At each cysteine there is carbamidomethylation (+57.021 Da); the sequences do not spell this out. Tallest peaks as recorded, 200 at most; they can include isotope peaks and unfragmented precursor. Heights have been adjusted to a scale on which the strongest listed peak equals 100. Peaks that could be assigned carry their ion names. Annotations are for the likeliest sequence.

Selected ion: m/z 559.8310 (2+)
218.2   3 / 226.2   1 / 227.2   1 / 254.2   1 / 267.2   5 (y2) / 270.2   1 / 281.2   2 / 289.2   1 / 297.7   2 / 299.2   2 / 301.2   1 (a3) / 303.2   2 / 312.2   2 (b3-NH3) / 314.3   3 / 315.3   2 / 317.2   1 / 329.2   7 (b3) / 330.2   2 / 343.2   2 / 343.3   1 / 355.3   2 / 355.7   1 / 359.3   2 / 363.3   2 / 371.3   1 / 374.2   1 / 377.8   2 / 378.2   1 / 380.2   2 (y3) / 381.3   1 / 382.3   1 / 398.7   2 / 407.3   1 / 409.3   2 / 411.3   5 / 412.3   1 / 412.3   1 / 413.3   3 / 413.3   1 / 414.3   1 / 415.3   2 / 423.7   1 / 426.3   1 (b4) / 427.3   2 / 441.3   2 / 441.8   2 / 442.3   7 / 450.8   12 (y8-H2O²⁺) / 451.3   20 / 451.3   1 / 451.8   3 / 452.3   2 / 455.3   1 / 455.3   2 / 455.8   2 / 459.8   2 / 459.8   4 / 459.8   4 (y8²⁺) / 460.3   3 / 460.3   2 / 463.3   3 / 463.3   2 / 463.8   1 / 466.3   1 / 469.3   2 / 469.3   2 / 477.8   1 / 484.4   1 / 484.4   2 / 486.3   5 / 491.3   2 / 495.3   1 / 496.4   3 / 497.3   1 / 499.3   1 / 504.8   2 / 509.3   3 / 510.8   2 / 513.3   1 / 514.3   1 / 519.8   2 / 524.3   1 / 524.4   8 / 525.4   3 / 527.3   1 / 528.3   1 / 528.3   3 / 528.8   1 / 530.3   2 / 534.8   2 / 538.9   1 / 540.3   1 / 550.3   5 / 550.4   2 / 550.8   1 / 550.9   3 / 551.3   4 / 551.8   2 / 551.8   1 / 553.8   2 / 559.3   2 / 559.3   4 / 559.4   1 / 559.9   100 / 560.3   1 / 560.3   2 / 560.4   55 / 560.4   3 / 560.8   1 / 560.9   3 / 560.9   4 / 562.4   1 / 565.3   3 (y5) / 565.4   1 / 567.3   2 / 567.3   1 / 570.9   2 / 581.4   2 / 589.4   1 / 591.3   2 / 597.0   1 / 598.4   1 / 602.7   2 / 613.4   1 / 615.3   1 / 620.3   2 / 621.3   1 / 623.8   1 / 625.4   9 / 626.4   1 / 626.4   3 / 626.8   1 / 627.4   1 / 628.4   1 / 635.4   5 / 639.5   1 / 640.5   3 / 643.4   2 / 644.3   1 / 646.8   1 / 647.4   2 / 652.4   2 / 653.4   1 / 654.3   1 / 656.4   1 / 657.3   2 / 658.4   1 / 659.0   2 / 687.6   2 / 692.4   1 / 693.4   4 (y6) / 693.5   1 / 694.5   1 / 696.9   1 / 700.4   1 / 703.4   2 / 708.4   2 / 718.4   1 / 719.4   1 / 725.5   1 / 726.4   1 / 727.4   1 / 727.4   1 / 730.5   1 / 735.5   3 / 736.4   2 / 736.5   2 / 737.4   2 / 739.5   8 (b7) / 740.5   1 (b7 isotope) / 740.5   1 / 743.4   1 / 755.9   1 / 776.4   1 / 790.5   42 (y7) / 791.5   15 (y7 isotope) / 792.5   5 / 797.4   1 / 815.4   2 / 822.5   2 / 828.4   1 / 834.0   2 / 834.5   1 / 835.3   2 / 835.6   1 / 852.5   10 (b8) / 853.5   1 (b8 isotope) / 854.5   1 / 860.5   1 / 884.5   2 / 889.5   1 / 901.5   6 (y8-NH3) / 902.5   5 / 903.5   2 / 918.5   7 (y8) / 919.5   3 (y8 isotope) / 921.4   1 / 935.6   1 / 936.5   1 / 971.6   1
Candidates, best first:
  TVQPKGKITF | firm, 99%
PTMs: none
Theoretical neutral mass: 1117.6495 Da
Precursor mass error: -1.9 ppm
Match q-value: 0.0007
Observed mass: 1117.647 Da
Residues the ladder does not order: T1-V2, G6-K7, T9-F10

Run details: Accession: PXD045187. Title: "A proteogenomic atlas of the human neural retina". The sample was sourced from Homo sapiens. The sample: material: neural retina; clinical group: healthy (no visual impairment). The protease used was chymotrypsin. Run on timsTOF Pro 2. The fragment scans are low resolution (about ±0.5 m/z).